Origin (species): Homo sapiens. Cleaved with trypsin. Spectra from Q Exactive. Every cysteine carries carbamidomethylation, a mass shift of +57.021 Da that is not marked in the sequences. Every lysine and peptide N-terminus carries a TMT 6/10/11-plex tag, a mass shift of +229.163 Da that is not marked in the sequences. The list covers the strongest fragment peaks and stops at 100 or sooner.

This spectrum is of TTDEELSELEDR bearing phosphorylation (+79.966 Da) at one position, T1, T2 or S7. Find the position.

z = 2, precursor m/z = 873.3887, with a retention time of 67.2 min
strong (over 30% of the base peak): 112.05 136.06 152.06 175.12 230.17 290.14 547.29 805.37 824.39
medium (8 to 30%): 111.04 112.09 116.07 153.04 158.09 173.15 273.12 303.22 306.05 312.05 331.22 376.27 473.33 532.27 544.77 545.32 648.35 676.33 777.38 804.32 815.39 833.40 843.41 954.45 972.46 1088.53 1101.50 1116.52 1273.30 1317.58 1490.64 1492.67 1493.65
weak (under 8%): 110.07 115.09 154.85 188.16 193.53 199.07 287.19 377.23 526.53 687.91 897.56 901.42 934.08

The answer is S7, corresponding to TTDEELS[Phospho]ELEDR. S7 accounts for b(3) at 547.29, b(4) at 676.33 and b(5) at 805.37, which T2 cannot do. The modification must be on S7, not on T1, to fit b(3) at 547.29, b(4) at 676.33 and b(5) at 805.37.

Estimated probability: 0.99
Fragment matches: 175.12: y(1), 290.14: y(2), 532.27: y(4), 331.22: b(1), 547.29: b(3), 676.33: b(4), 805.37: b(5), 158.09: y(1)-NH3, 273.12: y(2)-NH3, 843.41: y(7)-H3PO4, 972.46: y(8)-H3PO4, 1101.50: y(9)-H3PO4, 1317.58: y(11)-H3PO4, 1116.52: b(8)-H3PO4, 303.22: a(1), 777.38: a(5), 824.39: prec-H3PO4++, 112.09: immonium R-NH3, 230.17: tag ion